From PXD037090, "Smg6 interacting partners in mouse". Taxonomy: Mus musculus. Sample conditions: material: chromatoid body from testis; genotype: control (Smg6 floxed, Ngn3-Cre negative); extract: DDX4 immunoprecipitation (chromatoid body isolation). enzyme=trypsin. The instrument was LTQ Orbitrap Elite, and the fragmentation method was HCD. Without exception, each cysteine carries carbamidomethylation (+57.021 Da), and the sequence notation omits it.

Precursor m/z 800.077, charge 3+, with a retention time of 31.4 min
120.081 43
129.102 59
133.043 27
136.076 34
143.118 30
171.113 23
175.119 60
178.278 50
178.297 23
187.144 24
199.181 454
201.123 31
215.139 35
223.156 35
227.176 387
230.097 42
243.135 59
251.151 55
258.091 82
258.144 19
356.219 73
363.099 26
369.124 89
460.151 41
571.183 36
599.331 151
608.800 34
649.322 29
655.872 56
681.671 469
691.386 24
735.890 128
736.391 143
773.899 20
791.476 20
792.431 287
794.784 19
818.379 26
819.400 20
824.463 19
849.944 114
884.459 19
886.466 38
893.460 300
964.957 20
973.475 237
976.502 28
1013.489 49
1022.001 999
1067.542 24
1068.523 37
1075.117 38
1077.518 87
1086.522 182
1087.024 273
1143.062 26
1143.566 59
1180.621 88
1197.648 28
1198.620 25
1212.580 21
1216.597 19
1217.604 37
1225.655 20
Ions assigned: 120.081: immonium F, 133.043: immonium C(cam), 136.076: immonium Y, 175.119: y1, 199.181: a2, 215.139: internal LE-CO, 227.176: b2, 230.097: internal PC-CO, 243.135: internal LE, 258.091: internal PC, 356.219: b3, 363.099: internal CSD, 460.151: internal PCSD, 599.331: y9²⁺, 655.872: y10²⁺, 681.671: y16³⁺, 735.890: y11²⁺, 736.391: y11²⁺ isotope, 792.431: y12²⁺, 849.944: y13²⁺, 884.459: y14-H2O²⁺, 893.460: y14²⁺, 964.957: y15-NH3²⁺, 973.475: y15²⁺, 1013.489: y16-NH3²⁺, 1022.001: y16²⁺, 1077.518: y17-H2O²⁺, 1086.522: y17²⁺, 1087.024: y17²⁺ isotope, 1143.062: y18²⁺, 1143.566: y18²⁺ isotope, 1180.621: y9-NH3, 1197.648: y9
Hits:
  ILEPCSDLCIPFYNVVFRR: fairly confident
Theoretical neutral mass: 2397.1973 Da | Share of listed intensity explained: 84% | Backbone bonds with an ion: 11 of 18 | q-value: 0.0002 | Species: Mus musculus | Order not fixed by the main ion series: P11-R18